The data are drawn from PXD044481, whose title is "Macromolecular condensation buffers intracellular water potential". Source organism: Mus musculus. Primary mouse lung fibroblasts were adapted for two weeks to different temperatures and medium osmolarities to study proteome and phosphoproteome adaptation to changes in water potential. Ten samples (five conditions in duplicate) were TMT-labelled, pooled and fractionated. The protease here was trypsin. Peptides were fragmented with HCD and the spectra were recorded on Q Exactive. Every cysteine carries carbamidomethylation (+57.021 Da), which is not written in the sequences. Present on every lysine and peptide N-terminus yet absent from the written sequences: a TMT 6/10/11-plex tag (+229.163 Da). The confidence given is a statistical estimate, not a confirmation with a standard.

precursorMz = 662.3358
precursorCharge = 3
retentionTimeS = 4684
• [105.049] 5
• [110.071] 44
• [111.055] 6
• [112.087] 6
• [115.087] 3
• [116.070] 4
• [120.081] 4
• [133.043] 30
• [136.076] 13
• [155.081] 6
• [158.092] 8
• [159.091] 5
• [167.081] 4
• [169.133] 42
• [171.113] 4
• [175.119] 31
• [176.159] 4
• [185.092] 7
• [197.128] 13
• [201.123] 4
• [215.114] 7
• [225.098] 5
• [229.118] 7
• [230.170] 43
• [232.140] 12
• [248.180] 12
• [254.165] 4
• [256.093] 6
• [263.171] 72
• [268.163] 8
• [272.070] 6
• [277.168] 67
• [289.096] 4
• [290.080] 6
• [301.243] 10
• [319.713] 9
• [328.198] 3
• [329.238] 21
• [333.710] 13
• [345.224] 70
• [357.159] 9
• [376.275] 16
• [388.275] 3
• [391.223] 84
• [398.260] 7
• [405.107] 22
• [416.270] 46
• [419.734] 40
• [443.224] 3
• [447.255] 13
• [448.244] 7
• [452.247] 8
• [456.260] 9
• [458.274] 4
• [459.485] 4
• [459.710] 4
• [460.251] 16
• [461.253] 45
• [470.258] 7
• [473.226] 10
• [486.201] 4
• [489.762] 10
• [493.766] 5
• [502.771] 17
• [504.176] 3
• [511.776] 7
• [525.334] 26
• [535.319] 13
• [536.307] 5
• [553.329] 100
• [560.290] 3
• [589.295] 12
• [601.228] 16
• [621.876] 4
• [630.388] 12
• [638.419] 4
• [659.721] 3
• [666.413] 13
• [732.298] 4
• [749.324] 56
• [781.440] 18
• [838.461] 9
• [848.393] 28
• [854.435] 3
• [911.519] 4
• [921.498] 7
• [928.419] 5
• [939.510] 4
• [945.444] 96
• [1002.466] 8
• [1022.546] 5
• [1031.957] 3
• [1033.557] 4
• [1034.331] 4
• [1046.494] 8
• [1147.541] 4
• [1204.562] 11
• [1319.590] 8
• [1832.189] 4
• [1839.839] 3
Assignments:
175.119: y1 +R
232.140: y2 +G
345.224: y3 +I
460.251: y4 +D
589.295: y5 +E
749.324: y6 +C
848.393: y7 +V
945.444: y8 +P
473.226: y8(2+)
1046.494: y9 +T
1147.541: y10 +T
1204.562: y11 +G
1319.590: y12 +D
329.238: b1 +V
416.270: b2 +S
553.329: b3 +H
277.168: b3(2+)
666.413: b4 +L
333.710: b4(2+)
781.440: b5 +D
391.223: b5(2+)
838.461: b6 +G
419.734: b6(2+)
939.510: b7 +T
470.258: b7(2+)
158.092: y1-NH3
215.114: y2-NH3
328.198: y3-NH3
443.224: y4-NH3
732.298: y6-NH3
928.419: y8-NH3
398.260: b2-H2O
535.319: b3-H2O
268.163: b3-H2O(2+)
921.498: b7-H2O
461.253: b7-H2O(2+)
1022.546: b8-H2O
511.776: b8-H2O(2+)
301.243: a1
388.275: a2
525.334: a3
638.419: a4
911.519: a7
169.133: int(PV-CO)
171.113: int(IG)
197.128: int(PV)
201.123: int(LD-CO)
225.098: int(SH)
229.118: int(LD)
272.070: int(CE-H2O)
290.080: int(CE)
357.159: int(PVC)
405.107: int(CED)
486.201: int(PVCE)
504.176: int(VCED)
601.228: int(PVCED)
110.071: immonium H
112.087: immonium R-NH3
133.043: immonium C(cam)
230.170: whole tag
Candidate: VSHLDGTTPVCEDIGR
Est. probability: 0.99
Backbone bonds with an ion: 15 of 15; Protein match: Cytochrome b-c1 complex subunit 1, mitochondrial (Uqcrc1, Q9CZ13); Residues: 400-415; Protein's organism: Mus musculus; Neutral mass: 1983.986 Da; Order not fixed by the main ion series: none